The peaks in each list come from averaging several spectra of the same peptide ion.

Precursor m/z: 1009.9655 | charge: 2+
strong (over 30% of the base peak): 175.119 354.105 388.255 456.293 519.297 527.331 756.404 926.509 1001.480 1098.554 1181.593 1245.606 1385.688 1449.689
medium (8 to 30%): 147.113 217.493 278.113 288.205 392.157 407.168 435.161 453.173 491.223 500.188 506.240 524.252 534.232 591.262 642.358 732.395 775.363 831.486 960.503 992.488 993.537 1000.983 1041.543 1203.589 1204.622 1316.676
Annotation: 175.119 [y1 +R], 288.205 [y2 +L], 456.293 [y4 +PA], 527.331 [y5 +A], 642.358 [y6 +D], 756.404 [y7 +N], 926.509 [y9 +GI], 1041.543 [y10 +D], 1098.554 [y11 +G], 1245.606 [y12 +M[+15.9949]], 1181.593 [y12-CH4SO]
Sequences that fit: {"EGHVVGF[+47.9847]M[+15.9949]GDGINDAPALR": "98%"}
Formula: C84H131N25O31S; Calculated monoisotopic mass: 2017.9164 Da; Share of listed intensity explained: 44%; Bonds covered: 10 of 18; Protein: Magnesium-transporting ATPase, P-type 1 (mgtA, P0ABB8); Species: Escherichia coli; Order not fixed by the main ion series: E1-F7, G11-I12, P16-A17

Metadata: This one is from Escherichia coli. The fragmentation method was HCD.